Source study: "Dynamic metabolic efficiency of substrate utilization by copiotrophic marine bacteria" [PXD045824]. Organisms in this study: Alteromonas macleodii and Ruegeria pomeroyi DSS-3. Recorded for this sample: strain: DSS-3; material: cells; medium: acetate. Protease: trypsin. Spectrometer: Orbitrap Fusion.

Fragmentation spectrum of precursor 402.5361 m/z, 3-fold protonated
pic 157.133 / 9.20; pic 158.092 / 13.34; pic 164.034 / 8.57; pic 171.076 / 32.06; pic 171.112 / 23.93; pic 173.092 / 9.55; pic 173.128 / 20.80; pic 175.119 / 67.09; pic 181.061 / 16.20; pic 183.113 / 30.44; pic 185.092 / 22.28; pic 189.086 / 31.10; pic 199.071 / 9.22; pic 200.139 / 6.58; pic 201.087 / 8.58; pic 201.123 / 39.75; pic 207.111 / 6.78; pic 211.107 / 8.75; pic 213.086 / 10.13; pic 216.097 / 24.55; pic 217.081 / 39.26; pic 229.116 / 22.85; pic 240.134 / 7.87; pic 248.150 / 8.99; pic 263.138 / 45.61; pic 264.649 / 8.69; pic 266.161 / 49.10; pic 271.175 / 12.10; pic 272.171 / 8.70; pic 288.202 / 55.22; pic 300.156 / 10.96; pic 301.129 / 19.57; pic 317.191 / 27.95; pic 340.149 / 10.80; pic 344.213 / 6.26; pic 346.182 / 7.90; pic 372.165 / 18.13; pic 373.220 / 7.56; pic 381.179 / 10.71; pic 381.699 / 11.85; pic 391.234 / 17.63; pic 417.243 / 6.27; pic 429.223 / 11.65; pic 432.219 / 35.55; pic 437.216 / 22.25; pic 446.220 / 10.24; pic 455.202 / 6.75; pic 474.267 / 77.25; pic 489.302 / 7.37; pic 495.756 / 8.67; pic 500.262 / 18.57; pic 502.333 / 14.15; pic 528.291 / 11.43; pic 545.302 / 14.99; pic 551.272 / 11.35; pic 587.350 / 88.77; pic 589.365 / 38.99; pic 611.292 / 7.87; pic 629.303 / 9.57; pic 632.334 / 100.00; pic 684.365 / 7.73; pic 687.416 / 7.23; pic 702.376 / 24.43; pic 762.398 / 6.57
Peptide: SQVEAYHKPF
Confidence: 0.90
Modifications: none; Formula: C56H80N14O16; Explained intensity: 15%; Backbone bonds with an ion: 7 of 9; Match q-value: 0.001; Protein's organism: Ruegeria pomeroyi; Measured neutral mass: 1204.586 Da; Order taken from the database: S1-Q2, P9-F10
Peak labels: 263.138 (y2), 391.234 (y3), 528.291 (y4), 264.649 (y4^2), 346.182 (y5^2), 762.398 (y6), 381.699 (y6^2), 446.220 (y7^2), 495.756 (y8^2), 216.097 (b2), 373.220 (y3-H2O), 437.216 (y7-H2O^2), 551.272 (y9-NH3^2), 199.071 (b2-NH3)